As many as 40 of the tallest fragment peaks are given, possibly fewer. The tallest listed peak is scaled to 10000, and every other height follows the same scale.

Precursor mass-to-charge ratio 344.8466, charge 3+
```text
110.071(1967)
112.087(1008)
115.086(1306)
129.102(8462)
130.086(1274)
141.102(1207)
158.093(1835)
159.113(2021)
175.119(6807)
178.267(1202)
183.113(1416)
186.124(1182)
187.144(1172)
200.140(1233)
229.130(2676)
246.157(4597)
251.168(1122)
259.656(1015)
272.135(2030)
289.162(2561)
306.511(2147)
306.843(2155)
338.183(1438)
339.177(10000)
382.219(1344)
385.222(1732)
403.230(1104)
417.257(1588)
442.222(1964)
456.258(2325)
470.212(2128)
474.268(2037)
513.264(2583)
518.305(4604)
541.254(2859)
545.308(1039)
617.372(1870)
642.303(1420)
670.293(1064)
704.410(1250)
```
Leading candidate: EARMAEVAR
Match probability: 99%
Mods: none; Molecular formula: C41H73N15O14S; Monoisotopic mass: 1031.5182 Da; Error: -0.2 ppm; Matched intensity: 41%; Taxon: Homo sapiens; Observed mass: 1031.518 Da; Order not fixed by the main ion series: E1-M4, E6-V7
Peak annotations: 112.087 immonium R-17 | 158.093 y1-17 | 175.119 y1 | 229.130 y2-17 | 246.157 y2 | 339.177 prec-17^3 | 456.258 y4-18 | 470.212 b4-18 | 474.268 y4 | 541.254 b5-18 | 545.308 y5 | 670.293 b6-18

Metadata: Origin (species): Homo sapiens. Recorded for this sample: clinical group: acute myeloid leukemia; extract: HLA-bound peptides (immunoprecipitation). Was there a digestion step? No, the peptides were measured without protease treatment. Frag. method: HCD.